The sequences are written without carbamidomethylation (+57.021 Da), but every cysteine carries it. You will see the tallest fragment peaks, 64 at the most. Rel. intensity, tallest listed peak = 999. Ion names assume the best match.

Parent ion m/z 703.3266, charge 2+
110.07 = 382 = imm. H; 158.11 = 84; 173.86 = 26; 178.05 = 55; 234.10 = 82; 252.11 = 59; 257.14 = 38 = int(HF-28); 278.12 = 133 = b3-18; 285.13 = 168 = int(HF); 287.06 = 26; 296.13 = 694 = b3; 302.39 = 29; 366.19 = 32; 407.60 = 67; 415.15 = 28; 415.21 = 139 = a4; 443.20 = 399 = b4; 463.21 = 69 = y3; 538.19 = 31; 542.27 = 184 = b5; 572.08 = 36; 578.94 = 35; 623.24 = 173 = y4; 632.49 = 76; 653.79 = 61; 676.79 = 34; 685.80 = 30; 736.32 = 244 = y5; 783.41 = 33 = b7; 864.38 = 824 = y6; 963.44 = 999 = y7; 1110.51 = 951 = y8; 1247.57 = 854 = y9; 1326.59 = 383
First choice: GTHFVQLCCQR, almost certain, 99%
Mods: only the fixed ones; Calculated mass: 1404.6391 Da; Error: -0.3 ppm; Cleavages seen: 7 of 10; Organism: Homo sapiens; Precursor neutral mass: 1404.639 Da

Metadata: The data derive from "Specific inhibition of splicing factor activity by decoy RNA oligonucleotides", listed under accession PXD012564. Organism(s): Homo sapiens. Conditions of this sample: strain: HEK293; material: nuclear extract; extract: biotinylated RNA oligonucleotide pull-down. Proteolysis was carried out with trypsin. Instrument used: Q Exactive. Fragment m/z values are singly charged equivalents where a charge could be assigned, and as recorded otherwise.